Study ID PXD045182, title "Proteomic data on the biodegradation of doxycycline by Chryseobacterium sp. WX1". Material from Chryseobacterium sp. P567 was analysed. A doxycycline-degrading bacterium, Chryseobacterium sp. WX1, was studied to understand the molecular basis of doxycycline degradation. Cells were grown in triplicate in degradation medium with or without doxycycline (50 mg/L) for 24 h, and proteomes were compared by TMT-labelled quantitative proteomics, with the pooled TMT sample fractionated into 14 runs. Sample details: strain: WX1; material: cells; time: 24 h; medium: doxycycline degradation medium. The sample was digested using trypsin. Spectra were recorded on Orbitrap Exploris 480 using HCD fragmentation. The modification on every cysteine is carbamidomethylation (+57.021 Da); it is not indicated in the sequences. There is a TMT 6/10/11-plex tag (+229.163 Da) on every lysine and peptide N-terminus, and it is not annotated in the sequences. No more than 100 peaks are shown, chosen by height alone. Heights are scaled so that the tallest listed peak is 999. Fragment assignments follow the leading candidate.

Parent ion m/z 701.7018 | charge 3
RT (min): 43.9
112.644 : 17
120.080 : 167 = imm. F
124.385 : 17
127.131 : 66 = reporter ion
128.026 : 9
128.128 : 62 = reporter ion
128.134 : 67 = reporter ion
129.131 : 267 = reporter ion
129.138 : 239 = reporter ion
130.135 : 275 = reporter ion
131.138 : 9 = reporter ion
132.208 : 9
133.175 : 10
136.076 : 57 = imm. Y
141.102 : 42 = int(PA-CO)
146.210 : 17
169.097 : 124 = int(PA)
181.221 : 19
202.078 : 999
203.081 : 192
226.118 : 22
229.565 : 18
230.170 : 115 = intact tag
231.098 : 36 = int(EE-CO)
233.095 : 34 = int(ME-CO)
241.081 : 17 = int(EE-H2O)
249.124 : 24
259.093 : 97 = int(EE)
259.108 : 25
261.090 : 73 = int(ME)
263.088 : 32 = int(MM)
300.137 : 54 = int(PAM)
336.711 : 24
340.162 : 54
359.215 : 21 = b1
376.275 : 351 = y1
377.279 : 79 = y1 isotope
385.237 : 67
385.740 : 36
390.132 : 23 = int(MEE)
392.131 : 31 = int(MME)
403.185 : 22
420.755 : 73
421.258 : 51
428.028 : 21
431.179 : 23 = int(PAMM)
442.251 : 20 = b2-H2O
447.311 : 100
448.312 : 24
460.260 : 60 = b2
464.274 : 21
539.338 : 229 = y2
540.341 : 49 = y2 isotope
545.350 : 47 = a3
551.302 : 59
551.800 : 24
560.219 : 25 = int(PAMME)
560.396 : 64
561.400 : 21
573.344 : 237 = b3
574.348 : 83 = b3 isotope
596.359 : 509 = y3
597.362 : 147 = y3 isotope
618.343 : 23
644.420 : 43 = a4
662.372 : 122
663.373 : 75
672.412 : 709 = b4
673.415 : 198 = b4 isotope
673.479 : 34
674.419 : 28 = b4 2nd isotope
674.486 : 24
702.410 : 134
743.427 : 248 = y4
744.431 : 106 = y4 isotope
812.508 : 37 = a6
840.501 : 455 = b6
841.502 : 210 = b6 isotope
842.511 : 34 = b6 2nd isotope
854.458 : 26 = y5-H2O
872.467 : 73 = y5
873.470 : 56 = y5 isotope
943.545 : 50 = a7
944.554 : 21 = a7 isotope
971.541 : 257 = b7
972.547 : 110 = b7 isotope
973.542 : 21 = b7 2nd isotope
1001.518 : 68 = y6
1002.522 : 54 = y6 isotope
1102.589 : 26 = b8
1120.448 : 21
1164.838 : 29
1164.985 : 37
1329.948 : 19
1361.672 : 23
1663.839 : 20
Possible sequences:
#1 ETIVPAMMEEFGYK	0.99
Mods: only the fixed ones
Elemental formula: C90[13C]8H153N17[15N]2O27S2
Monoisotopic mass: 2102.0834 Da
Precursor error: +0.1 ppm
Matched intensity: 72%
Cleavages seen: 12 of 13
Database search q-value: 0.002
Order taken from the database: P5-A6